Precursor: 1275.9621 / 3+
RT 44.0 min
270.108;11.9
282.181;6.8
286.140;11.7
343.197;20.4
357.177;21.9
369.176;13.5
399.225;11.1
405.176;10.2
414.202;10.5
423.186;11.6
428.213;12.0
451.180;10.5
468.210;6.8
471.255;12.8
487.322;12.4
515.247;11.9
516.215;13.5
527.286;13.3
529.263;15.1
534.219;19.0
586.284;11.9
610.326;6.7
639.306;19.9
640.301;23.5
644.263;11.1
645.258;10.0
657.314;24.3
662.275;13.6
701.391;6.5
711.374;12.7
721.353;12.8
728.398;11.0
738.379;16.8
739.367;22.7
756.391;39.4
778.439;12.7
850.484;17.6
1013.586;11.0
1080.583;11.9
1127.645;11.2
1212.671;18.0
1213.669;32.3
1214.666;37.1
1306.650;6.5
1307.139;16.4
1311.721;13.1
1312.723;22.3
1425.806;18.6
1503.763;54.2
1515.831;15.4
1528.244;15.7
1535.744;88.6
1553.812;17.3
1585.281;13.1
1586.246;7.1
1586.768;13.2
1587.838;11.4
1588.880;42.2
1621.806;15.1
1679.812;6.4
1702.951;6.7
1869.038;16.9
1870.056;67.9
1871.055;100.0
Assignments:
int(DAV): 286.140
b3: 343.197
int(LQD): 357.177
int(VLDA): 399.225
int(QEF): 405.176
int(LQDA): 428.213
b4: 471.255
int(QEFE): 534.219
b5: 586.284
b6-H2O: 639.306
b6-NH3: 640.301
b6: 657.314
y6: 701.391
a7: 728.398
b7-H2O: 738.379
b7-NH3: 739.367
b7: 756.391
y10: 1214.666
y22^2+: 1306.650
y26^2+: 1535.744
y27^2+: 1585.281
Possible peptides:
1. TQLQDAVPM(ox)TLGQEFETYALMIDRDIEQVLDAR [more likely than not]
2. TQLQDAVPMTLGQEFETYALM(ox)IDRDIEQVLDAR [less likely]
Precursor neutral mass: 3824.864 Da

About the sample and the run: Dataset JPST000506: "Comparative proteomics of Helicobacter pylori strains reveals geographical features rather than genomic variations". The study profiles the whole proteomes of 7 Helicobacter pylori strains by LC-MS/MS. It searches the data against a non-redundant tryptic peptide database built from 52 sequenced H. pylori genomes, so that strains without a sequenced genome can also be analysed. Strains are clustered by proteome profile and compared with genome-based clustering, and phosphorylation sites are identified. Proteins were digested with trypsin.